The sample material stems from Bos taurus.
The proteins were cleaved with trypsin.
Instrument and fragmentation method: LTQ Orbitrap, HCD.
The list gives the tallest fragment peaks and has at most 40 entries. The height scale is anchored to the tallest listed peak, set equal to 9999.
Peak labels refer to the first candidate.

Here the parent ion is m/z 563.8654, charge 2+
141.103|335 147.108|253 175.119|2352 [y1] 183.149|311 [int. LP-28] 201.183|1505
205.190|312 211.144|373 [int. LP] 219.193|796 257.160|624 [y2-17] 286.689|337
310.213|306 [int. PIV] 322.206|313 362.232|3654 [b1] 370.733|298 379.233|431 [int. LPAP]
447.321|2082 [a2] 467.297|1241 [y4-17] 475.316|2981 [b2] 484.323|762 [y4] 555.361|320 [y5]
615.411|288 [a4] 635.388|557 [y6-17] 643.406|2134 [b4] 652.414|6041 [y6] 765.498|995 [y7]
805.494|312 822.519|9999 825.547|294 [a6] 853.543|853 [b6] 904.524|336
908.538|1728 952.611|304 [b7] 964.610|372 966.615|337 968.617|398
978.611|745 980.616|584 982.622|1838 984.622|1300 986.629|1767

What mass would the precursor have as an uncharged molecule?
1125.716 Da [(m/z − 1.00728) × 2].

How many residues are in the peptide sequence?
The peptide has 8 residues.

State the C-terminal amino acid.
R, arginine.

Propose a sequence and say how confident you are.
(+304.21)-GLPAPIVR
How sure: near certain
Lower-ranked matches: none found

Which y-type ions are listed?
y1, y4, y5, y6 and y7.

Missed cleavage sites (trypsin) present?
No site was missed.

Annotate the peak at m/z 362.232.
m/z 362.232 represents b1, namely the first residue (G), charge 1+.

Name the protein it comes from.
Ig-like domain-containing protein (A0A3Q1M3L6), residues 233 to 240 (not unique: other genes encoding it, 2).